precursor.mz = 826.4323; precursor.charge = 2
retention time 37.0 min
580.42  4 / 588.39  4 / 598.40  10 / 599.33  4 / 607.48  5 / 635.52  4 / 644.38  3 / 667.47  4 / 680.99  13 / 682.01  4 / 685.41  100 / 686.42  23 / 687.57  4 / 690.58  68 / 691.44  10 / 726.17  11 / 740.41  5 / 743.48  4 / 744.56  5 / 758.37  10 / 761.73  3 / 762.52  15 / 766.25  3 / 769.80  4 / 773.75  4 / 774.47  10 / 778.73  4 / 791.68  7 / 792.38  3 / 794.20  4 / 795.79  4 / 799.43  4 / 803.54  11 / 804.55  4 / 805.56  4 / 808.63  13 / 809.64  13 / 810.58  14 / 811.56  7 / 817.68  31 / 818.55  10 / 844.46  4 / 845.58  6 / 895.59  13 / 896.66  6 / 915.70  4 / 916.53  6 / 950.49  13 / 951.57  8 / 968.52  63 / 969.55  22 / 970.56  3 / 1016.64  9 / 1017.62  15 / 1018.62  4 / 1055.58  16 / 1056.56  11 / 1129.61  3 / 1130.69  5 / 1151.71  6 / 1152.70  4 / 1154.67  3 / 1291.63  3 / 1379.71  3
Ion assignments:
y6: 744.56
y8: 916.53
y9: 1017.62
y10: 1130.69
y13^2: 762.52
b5: 635.52
y12^2 or b12-H2O^2: 680.99
prec-H2O^2: 817.68
y9+i: 1018.62
Candidate: KYTEITATHFQ(deam)GVR, probability 0.60; or KYTEITATHFQGVR via the M+1 peak, probability 0.05

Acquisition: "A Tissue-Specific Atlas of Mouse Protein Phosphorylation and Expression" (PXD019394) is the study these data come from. Species: Mus musculus. Conditions of this sample: run type: fraction series; material: brain; extract: whole proteome, in-gel tryptic digest; fraction: 3. Proteins were cut into peptides with trypsin. For these measurements the instrument was LTQ Orbitrap and fragmentation was done by CID. The fragment scans are low resolution (about ±0.5 m/z).